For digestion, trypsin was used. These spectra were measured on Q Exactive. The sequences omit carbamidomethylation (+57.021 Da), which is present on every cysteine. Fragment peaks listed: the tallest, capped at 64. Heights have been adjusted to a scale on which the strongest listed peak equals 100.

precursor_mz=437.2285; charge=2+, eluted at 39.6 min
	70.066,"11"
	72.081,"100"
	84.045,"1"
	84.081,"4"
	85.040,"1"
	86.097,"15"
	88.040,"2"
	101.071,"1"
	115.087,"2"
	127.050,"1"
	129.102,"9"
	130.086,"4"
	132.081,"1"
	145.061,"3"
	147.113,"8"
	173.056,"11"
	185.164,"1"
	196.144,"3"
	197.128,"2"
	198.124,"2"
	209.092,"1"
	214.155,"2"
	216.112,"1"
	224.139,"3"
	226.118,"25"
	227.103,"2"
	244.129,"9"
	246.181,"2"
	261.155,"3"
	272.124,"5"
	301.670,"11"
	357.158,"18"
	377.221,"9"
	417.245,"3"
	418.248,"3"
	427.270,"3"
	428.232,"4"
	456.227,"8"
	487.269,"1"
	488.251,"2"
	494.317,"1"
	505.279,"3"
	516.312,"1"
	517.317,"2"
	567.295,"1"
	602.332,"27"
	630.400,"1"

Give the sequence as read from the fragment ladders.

The 2+ precursor at m/z 437.2285 corresponds to a neutral mass of 872.442 Da.

The y series goes from the C-terminus, and its starting value is water plus a proton (19.018):
y1 147.113: +128.095 = K
y2 246.181: +99.068 = V
y3 377.221: +131.040 = M
y4 505.279: +128.058 = Q
y5 602.332: +97.053 = P
Last y ion to MH+: 271.12 = a gap (could be D + R, in either order)

The b series is read from the N-terminus and starts from a proton (1.007):
b2 173.056: +172.049 = a gap (could be D + G, in either order)
b3 272.124: +99.068 = V

Sequence with mass gaps: [172.049]VPQMVK.

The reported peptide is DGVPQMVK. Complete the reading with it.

172.049 = DG (calculated 172.048)
The peptide's calculated mass is 872.443 Da.

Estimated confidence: firm
Matched peaks: {"imm. P": 70.066, "imm. V": 72.081, "imm. Q-NH3": 84.045, "imm. K-NH3": 84.081, "a1": 88.040, "imm. Q": 101.071, "y1-H2O": 129.102, "y1-NH3": 130.086, "a2": 145.061, "y1": 147.113, "b2": 173.056, "int(VP)": 197.128, "int(PQ-CO)": 198.124, "int(PQ)": 226.118, "a3": 244.129, "y2": 246.181, "b3": 272.124, "y5²⁺": 301.670, "int(PQM)": 357.158, "y3": 377.221, "int(VPQM)": 456.227, "y4-H2O": 487.269, "y4-NH3": 488.251, "y4": 505.279, "y5": 602.332}